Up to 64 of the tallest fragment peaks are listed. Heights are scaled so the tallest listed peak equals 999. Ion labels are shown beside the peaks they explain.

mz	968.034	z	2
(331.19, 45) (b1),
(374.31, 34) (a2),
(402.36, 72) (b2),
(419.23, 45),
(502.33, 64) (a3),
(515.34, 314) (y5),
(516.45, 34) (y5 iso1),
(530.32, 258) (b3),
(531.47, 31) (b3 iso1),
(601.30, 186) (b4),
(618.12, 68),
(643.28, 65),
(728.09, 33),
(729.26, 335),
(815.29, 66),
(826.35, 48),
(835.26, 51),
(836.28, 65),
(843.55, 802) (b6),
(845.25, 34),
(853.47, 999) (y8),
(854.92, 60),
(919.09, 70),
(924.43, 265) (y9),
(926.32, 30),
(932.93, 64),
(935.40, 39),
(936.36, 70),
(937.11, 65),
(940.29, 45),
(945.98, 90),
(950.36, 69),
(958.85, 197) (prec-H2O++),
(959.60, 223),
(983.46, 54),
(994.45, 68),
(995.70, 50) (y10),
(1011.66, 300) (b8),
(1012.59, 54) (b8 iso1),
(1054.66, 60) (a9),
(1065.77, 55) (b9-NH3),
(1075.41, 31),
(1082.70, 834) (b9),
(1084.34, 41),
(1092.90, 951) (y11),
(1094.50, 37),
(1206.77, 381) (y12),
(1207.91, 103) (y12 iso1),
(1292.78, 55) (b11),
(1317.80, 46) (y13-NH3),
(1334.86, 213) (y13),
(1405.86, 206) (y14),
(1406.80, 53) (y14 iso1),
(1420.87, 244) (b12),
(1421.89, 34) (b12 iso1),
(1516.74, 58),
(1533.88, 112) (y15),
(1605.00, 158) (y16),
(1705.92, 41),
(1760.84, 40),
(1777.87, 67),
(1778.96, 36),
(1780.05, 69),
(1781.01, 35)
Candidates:
1. (tmt)-TAQAQNPAAPLQPAATR, probability 0.99
PTMs: a TMT 6/10/11-plex tag on the N-terminus
Monoisotopic mass: 1934.0537 Da
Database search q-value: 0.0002
Species: Paratrimastix pyriformis
Stretches of unproven order: P10-L11, P13-R17

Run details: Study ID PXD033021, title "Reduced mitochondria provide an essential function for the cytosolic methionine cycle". The sample comes from Paratrimastix pyriformis. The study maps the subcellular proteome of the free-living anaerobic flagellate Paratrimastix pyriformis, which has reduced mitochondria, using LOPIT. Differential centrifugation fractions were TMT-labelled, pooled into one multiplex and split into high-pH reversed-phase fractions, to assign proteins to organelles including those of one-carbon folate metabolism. Sample details: material: cells; tmt channels: differential centrifugation subcellular fractions (LOPIT). Proteins were proteolysed with trypsin. The instrument was Orbitrap Fusion, and the fragmentation method was CID. Fragments were measured at unit resolution, so match them within 0.5 m/z.